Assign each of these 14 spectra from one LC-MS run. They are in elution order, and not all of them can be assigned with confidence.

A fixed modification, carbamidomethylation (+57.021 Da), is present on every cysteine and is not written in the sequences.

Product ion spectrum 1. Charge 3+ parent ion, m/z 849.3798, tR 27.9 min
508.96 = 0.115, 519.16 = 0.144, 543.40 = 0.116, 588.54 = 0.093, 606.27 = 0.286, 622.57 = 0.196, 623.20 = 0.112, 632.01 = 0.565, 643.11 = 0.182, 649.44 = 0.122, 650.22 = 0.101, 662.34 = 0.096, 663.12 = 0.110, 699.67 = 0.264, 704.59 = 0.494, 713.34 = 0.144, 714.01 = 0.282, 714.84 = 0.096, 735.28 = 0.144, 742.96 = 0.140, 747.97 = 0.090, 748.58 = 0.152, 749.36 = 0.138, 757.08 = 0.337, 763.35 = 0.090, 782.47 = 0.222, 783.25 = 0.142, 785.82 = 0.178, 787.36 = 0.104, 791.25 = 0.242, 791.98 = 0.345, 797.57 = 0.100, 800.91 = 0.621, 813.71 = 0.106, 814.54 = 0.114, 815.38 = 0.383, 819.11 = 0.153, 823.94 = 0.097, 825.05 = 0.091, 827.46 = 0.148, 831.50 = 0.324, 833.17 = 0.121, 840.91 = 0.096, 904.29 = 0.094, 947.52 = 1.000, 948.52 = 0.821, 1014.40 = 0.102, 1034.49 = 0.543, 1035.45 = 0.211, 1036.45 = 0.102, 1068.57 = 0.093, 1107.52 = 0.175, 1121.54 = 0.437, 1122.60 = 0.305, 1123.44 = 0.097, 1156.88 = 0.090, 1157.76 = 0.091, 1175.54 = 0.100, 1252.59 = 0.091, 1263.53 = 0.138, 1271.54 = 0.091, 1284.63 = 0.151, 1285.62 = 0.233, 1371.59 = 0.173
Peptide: GLEHHEETELSYSSPDESGEVSK, high
Peak annotations:
y9 947.52
b11^2 632.01
y10 1034.49
y11 1121.54
b13^2 757.08
y11 13C 1122.60
y6 606.27
y10 13C 1035.45
y12^2 643.11
b20^2 1107.52
y13 1371.59
y12 1284.63
y7 735.28
b12^2 713.34
y5 519.16
y14^2 742.96
b18^2 1014.40
b10 1175.54
b10^2 588.54
b13-H2O^2 747.97

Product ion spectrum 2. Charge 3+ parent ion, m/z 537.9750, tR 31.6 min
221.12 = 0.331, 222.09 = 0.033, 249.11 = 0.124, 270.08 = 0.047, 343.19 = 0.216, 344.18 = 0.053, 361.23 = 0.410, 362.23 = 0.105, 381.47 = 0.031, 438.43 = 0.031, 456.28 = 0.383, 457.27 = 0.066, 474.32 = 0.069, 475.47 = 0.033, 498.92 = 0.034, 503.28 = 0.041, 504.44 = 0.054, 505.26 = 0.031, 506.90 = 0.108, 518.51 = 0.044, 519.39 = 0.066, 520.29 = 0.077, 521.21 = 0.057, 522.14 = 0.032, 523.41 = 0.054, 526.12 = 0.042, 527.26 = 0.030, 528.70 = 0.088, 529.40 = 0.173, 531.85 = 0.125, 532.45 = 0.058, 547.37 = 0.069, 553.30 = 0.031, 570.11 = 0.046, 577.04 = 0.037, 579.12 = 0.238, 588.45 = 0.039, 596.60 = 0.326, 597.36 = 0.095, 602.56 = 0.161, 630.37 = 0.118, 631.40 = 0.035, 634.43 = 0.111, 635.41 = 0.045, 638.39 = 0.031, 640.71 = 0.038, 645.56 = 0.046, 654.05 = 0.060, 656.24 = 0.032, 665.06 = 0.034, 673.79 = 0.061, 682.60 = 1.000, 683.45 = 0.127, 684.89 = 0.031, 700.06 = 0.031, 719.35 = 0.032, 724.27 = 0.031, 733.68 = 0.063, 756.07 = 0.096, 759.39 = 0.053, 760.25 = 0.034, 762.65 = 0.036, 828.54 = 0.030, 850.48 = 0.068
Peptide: RLGEPPSLKDATSLK, high
Peak annotations:
b4 456.28
y11^2 579.12
y6 634.43
b8 850.48
y5 519.39
b4 13C 457.27
y6 13C 635.41
b5 553.30

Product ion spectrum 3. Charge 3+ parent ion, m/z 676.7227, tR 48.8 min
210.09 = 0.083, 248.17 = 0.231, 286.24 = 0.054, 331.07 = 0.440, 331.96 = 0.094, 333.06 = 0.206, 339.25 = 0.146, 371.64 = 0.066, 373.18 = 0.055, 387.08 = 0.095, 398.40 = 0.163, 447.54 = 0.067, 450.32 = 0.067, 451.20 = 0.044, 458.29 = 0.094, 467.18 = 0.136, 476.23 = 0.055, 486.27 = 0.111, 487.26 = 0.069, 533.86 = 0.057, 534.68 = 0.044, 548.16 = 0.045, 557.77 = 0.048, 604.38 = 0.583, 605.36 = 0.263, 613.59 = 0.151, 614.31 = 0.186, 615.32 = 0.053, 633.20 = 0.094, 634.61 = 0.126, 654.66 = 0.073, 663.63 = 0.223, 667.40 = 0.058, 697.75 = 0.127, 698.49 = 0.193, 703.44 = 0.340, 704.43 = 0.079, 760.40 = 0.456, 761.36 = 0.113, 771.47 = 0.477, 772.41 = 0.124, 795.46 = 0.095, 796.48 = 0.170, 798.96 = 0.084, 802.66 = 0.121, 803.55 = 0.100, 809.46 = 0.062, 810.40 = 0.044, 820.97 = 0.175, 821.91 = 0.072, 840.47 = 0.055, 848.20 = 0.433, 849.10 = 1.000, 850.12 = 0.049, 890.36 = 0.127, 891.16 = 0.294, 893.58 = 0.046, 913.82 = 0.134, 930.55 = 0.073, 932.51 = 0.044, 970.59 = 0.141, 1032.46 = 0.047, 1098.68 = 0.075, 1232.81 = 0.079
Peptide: RGQAVTFPLQQVVPGFRK, high
Peak annotations:
y5 604.38
b7 760.40
y6 703.44
y5 13C 605.36
b12^2 663.63
b11^2 614.31
b9 970.59
y7 802.66
b9^2 486.27
y6 13C 704.43
b10 1098.68
y8 930.55
y3 450.32
b8-NH3 840.47
y2-NH3 286.24
b17-H2O^2 932.51

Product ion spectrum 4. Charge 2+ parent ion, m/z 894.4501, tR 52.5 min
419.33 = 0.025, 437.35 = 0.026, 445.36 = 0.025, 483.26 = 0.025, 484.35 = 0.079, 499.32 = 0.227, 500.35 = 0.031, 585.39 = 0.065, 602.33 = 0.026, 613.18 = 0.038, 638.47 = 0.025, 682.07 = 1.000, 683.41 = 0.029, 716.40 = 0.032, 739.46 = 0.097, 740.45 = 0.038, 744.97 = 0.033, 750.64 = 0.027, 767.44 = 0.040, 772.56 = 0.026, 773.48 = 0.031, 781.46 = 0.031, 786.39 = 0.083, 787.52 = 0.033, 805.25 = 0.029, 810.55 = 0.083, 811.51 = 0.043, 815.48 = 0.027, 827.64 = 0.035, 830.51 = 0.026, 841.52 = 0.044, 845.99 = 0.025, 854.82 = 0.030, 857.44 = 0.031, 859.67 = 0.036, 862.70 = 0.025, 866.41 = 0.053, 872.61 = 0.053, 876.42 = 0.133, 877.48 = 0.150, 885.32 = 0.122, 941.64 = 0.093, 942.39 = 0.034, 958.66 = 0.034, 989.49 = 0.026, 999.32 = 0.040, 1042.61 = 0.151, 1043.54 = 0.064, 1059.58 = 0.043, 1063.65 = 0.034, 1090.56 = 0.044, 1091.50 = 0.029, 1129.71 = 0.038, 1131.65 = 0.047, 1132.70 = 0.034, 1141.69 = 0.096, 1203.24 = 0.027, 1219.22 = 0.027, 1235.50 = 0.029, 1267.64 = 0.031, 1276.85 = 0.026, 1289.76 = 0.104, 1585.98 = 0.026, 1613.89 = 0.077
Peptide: YFDGFVTMATRPQVR, high
Peak annotations:
y12^2 682.07
y4 499.32
y9-NH3 1042.61
prec-H2O^2 885.32
b11 1289.76
y6-NH3 or y13^2 739.46
y10-NH3 1141.69
y8-NH3 941.64
y7-NH3 810.55
b14 1613.89
y9-NH3 13C 1043.54
y9 1059.58
y7-NH3 13C 811.51
y7 827.64
y8 958.66
y4 13C 500.35
a5 602.33
b7 830.51
y5-NH3 638.47
b4 483.26

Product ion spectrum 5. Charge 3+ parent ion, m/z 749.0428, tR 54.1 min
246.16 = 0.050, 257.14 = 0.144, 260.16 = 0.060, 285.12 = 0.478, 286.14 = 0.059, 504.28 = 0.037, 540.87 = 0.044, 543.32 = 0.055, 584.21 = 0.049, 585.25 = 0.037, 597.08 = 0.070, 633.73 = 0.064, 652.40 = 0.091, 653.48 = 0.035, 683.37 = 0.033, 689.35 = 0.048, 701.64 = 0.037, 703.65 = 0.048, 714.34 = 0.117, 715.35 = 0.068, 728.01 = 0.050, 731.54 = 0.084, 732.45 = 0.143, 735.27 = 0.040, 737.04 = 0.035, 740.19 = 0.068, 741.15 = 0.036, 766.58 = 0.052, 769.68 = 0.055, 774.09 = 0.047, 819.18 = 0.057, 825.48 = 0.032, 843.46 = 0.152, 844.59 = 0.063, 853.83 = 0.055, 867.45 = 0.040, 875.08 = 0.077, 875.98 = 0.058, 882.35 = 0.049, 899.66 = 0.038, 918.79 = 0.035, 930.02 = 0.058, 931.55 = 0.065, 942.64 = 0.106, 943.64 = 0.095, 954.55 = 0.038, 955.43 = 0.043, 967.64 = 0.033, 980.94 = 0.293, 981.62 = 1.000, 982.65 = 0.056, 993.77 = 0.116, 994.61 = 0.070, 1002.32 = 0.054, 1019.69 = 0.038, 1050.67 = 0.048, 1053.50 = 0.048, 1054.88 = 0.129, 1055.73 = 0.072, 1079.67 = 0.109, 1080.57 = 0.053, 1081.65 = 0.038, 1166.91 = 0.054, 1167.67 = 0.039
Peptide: HFPDGELAGEIHVEPVEELK, high
Peak annotations:
b2 285.12
y18^2 980.94
y7 843.46
a2 257.14
y19^2 1054.88
y6 714.34
b18^2 993.77
y9 1079.67
y8 942.64
b12^2 or y11-H2O^2 652.40
y16^2 875.08
y10^2 597.08
y6 13C 715.35
y7 13C 844.59
y2 260.16
y9 13C 1080.57
b14^2 766.58
b10 1053.50
b8 867.45
b6 683.37
y7-H2O 825.48

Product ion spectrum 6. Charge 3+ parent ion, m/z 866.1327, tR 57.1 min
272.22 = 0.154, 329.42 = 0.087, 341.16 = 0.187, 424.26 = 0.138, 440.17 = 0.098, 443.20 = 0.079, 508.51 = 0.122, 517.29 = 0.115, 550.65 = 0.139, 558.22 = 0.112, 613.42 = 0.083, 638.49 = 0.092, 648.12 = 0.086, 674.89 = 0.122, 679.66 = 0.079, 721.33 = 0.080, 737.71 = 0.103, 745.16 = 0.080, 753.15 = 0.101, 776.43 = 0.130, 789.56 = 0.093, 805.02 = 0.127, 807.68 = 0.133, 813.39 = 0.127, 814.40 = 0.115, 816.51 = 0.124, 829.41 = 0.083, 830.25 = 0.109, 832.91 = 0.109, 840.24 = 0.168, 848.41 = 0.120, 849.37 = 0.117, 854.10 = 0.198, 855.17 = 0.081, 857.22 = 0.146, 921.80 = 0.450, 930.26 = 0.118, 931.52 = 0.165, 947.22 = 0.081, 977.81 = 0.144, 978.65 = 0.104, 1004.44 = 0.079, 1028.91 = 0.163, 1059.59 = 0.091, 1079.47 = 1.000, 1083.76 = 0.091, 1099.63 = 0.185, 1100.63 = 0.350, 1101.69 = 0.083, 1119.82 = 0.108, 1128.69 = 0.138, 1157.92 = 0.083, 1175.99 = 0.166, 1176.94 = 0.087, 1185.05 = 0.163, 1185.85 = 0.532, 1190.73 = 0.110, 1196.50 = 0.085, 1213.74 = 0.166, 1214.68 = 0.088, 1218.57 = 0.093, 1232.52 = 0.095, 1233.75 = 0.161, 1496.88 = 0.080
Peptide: VQLVTTIGQTIHDSVNNFQTKPR, high
Peak annotations:
y19^2 1079.47
y16^2 921.80
b16^2 854.10
b3 341.16
y18^2 1028.91
y21^2 1185.05
y2 272.22
y20^2 1128.69
y6 776.43
y10 1190.73
b4 440.17
y14^2 829.41
y8 1004.44

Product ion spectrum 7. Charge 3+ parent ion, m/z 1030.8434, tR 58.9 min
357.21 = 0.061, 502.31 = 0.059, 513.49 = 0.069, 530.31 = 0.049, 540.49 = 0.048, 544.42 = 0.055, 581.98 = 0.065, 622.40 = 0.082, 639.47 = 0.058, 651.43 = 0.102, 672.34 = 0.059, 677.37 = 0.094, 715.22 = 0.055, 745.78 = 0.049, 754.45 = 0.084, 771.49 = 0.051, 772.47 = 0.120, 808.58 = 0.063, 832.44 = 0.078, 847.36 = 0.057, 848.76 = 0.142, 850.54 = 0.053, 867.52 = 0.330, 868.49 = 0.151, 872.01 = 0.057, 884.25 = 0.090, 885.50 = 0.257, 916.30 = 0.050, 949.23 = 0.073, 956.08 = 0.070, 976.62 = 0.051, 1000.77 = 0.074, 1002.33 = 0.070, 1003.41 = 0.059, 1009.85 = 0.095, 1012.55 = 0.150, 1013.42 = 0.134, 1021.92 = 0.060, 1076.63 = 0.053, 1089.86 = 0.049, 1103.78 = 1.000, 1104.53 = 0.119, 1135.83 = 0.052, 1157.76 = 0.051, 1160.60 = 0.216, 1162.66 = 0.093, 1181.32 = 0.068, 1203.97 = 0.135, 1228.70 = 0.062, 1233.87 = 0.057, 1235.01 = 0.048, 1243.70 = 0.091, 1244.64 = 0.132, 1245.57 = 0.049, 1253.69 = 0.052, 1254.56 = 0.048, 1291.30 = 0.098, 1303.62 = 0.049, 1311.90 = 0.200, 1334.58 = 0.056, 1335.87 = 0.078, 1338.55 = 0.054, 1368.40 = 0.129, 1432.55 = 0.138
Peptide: VQQIDTSIPTGVYAQFHGPSYETPAEVR, fairly high
Peak annotations:
y20^2 1103.78
b8-H2O 867.52
b8 885.50
y24^2 1311.90
y26^2 1432.55
y22^2 1203.97
y25^2 1368.40
b7 772.47
y17^3 651.43
b7-H2O 754.45
y6 672.34

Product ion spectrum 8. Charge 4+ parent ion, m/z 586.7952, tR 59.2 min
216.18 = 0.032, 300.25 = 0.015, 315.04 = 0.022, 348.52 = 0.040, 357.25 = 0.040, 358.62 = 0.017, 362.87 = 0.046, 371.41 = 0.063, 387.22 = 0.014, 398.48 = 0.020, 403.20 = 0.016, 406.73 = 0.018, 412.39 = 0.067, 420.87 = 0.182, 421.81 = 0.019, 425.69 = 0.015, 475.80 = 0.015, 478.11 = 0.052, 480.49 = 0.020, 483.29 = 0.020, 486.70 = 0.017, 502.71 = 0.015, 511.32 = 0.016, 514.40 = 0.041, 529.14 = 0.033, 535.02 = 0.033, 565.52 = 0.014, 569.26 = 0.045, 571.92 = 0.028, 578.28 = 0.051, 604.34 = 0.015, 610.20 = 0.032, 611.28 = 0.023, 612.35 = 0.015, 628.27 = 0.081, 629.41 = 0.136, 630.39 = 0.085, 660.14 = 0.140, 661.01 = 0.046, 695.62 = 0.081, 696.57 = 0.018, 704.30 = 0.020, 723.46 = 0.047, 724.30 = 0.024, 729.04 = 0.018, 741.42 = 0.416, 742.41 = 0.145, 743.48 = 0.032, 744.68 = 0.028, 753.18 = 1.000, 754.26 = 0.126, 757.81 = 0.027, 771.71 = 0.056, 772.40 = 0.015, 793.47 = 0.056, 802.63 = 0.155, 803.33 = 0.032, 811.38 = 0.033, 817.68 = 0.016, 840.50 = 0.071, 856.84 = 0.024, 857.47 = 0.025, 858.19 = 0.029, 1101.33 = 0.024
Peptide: ERIDNLVDAYSFDEVGAFRK, fairly high
Peak annotations:
y13^2 753.18
b6 741.42
b7^2 420.87
y14^2 802.63
b6 13C 742.41
y11^2 660.14
y12^2 695.62
b5 628.27
b7 840.50
b6-H2O 723.46
b4 514.40

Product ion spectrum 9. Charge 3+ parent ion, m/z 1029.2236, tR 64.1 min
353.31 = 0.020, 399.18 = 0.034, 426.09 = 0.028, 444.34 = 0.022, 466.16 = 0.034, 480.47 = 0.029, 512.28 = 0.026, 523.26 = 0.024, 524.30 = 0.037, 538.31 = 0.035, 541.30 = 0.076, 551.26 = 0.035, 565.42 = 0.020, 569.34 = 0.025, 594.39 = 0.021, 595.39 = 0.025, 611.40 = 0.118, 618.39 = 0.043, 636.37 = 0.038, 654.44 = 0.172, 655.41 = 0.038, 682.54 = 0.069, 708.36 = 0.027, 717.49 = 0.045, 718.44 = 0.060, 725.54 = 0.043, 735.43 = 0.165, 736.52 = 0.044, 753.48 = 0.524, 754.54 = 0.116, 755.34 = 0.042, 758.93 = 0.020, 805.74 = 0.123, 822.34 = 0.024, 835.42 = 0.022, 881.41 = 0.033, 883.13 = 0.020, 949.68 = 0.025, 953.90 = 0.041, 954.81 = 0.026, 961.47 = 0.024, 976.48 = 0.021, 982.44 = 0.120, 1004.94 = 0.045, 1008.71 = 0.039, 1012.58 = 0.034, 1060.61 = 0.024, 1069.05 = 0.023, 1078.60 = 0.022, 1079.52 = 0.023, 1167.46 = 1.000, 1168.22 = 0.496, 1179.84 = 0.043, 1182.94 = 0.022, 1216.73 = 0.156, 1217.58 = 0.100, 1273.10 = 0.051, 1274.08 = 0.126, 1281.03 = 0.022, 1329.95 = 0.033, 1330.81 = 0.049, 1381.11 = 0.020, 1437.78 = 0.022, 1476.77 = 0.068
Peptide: AAPSTILVPVETPSIPPAADEQSVAAELRR, fairly high
Peak annotations:
y22^2 1167.46
b8 753.48
b7 654.44
b8-H2O 735.43
y23^2 1216.73
y15^2 805.74
b8 13C 754.54
b6 541.30
b15 1476.77
b8-H2O 13C 736.52
b12 1179.84
b7 13C 655.41
y9-NH3 1012.58
y25^2 1329.95
b10 949.68
b6-H2O 523.26
y20^2 1069.05
y3 444.34
b11 1078.60

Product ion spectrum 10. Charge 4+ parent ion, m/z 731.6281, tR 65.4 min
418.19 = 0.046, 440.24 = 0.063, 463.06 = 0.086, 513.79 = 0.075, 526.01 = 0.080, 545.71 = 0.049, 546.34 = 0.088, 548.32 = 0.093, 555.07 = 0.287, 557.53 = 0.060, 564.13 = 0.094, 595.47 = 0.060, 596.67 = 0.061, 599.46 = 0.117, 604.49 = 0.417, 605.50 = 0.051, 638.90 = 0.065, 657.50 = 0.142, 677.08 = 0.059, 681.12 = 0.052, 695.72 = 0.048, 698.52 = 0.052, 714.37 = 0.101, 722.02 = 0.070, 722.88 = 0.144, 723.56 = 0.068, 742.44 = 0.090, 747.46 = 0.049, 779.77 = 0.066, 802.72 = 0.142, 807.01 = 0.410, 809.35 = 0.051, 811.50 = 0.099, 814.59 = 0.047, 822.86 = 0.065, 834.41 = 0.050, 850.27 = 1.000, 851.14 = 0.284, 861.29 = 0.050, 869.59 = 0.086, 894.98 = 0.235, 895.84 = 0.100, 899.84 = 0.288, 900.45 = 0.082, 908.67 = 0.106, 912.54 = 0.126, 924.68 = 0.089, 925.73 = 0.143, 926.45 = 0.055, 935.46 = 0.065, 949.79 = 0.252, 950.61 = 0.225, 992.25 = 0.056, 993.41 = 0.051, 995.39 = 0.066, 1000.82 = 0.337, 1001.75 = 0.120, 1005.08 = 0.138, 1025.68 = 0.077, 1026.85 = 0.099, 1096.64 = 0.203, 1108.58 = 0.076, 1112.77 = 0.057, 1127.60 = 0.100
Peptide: IFQHGEVITTVSEDQIVDTLVSEAHR, fairly high
Peak annotations:
y15^2 850.27
b11-H2O^2 604.49
y18^2 1000.82
y16^2 or b16^2 899.84
y8 912.54
y5 599.46
y7 or b7 811.50
b10^2 or y10^2 564.13
b8 924.68
b8^2 463.06
b9 1025.68
y6 698.52

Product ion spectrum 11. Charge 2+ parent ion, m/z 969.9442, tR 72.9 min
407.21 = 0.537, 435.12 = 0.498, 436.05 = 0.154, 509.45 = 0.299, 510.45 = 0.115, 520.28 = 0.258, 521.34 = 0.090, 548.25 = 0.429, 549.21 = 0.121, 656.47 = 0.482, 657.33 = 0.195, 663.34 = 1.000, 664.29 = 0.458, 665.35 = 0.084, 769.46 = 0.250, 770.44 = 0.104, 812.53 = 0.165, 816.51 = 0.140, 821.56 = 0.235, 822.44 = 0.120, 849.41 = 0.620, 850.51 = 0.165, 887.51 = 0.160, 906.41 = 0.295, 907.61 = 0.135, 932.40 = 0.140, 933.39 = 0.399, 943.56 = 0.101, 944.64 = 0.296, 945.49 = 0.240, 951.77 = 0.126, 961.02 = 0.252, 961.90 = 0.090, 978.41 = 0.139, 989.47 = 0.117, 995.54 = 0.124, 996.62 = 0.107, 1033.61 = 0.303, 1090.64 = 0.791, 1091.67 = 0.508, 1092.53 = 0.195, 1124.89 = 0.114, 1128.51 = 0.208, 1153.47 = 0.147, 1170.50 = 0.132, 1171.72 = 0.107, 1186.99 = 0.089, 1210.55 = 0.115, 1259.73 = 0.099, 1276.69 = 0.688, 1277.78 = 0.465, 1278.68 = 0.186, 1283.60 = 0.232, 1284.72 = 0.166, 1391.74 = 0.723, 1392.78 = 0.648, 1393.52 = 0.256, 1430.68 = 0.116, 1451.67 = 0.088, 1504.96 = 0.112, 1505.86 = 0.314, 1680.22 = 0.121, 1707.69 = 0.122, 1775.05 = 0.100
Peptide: [-17.0265]-QGEHLDWGTYIFNYGR, high
Peak annotations:
b6 663.34
y9 1090.64
y11 1391.74
y10 1276.69
y11 13C 1392.78
b7 849.41
a4 407.21
y9 13C 1091.67
b4 435.12
y5 656.47
y10 13C 1277.78
b6 13C 664.29
b5 548.25
y8 1033.61
y4 509.45
b8 906.41
a5 520.28
prec-H2O^2 961.02
y6 769.46
y13^2 or a7 821.56
b11 1283.60
y5 13C 657.33
b11 13C 1284.72
b7 13C 850.51
b4 13C 436.05
b10-NH3 1153.47
y7 932.40
b10 1170.50
b14 1707.69
b5 13C 549.21
b9-H2O 989.47
b12 1430.68
y4 13C 510.45
y6 13C 770.44

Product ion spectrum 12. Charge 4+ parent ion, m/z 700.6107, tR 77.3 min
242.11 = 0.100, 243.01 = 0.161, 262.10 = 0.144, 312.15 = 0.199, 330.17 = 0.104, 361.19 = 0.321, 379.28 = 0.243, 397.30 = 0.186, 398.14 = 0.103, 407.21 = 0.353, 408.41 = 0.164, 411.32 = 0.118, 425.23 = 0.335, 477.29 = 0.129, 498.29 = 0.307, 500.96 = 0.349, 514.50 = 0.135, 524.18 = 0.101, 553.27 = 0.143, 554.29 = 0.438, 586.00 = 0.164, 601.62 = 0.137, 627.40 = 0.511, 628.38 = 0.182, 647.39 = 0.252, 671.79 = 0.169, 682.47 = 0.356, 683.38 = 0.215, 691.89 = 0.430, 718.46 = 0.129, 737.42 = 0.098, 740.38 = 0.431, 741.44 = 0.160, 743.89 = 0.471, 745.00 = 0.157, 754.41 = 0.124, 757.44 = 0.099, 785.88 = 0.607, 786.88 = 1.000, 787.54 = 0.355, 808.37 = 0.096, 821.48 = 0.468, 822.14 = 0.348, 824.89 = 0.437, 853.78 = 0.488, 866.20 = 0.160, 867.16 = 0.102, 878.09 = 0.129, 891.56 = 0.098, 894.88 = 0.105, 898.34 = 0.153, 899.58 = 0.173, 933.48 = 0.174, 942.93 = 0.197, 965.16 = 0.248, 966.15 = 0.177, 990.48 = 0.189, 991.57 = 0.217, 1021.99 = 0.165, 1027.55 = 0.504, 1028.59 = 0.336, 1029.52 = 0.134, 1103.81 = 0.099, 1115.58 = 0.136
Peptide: QLSLEESEELAGEIRDFLIEHVSR, high
Peak annotations:
y20^3 786.88
y13^2 785.88
y5 627.40
b9-H2O 1027.55
y22^3 or y7 853.78
y19^3 743.89
y14^2 821.48
y21^3 824.89
y6 740.38
b6-H2O 682.47
b7 787.54
y8^2 500.96
b9-H2O 13C 1028.59
y3 361.19
y4 498.29
b17-H2O^2 965.16
b3-NH3 312.15
y16^2 942.93
y5 13C 628.38
y15^3 586.00
y6 13C 741.44
y2 262.10
b5-H2O 553.27
y9 1115.58
y15^2 878.09
b2 242.11
y12^2 757.44
b16-H2O^2 or y23^3 891.56

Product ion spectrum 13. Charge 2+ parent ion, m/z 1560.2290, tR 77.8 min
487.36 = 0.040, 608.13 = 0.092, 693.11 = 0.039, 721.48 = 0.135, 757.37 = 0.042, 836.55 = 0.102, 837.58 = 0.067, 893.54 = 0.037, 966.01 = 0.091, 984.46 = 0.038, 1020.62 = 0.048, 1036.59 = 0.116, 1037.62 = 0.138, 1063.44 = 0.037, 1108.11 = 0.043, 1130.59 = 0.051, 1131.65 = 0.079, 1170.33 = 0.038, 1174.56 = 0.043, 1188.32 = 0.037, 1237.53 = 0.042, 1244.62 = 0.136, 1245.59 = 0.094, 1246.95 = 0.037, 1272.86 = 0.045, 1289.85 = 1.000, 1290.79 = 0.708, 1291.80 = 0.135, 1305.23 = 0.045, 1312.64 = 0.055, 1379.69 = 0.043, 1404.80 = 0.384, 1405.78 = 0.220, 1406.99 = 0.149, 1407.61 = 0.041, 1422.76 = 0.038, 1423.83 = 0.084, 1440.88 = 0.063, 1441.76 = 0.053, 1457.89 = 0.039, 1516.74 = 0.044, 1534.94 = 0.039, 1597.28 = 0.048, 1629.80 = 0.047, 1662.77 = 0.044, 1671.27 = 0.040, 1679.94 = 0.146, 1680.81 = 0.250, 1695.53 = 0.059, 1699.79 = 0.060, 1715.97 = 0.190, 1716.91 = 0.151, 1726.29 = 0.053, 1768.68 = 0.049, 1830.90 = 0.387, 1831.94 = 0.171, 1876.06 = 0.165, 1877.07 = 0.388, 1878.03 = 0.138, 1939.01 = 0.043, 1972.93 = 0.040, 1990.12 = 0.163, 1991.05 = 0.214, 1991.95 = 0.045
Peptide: ADFSVFGDYQNPVQFDPGVAEDFSAQLR, fairly high
Peak annotations:
y12 1289.85
y12 13C 1290.79
b16 1830.90
y13 1404.80
y13 13C 1405.78
y18 13C 1991.05
b15 1715.97
b16 13C 1831.94
y17 1876.06
y18 1990.12
b15 13C 1716.91
y15 1679.94
b11 1244.62
y6 721.48
y9 1036.59
y7 836.55
b11 13C 1245.59
b13-NH3 1423.83
y7 13C 837.58
b13 1440.88
b13 13C 1441.76
b10 1130.59
y12-NH3 1272.86
y4 487.36
y14-NH3 1534.94
b9-H2O 984.46
b13-H2O 1422.76

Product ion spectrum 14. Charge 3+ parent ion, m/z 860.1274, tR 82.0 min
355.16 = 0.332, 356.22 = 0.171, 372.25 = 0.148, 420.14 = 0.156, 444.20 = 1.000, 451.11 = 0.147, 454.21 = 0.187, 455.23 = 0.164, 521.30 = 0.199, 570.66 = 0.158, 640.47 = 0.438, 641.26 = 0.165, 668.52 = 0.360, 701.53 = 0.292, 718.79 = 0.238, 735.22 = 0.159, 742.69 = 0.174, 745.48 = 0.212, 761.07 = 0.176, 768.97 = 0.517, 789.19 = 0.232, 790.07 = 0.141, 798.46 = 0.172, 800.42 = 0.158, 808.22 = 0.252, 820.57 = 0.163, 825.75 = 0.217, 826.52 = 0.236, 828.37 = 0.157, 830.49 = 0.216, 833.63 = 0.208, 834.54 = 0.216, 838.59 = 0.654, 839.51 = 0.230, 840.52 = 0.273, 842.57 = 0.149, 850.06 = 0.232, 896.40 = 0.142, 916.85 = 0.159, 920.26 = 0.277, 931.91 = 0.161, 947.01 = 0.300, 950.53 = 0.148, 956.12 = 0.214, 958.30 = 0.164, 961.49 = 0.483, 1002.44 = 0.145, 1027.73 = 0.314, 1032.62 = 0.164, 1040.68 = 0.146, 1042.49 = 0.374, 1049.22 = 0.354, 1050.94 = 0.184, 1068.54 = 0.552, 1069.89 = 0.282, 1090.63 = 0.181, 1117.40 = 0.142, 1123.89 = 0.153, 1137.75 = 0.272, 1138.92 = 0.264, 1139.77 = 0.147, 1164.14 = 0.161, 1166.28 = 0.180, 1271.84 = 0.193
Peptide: AQLDGISPVDIVSQILTSTPVPEQA, low
Peak annotations:
y4 444.20
b21^2 1068.54
b15^2 768.97
y6 640.47
y10 1042.49
b16^2 825.75
y8 828.37

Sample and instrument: The biological material was derived from Cutibacterium granulosum DSM 20700. Digestion of the proteins employed trypsin. Setup: Orbitrap Fusion Lumos, CID. The fragment scans are low resolution (about ±0.5 m/z).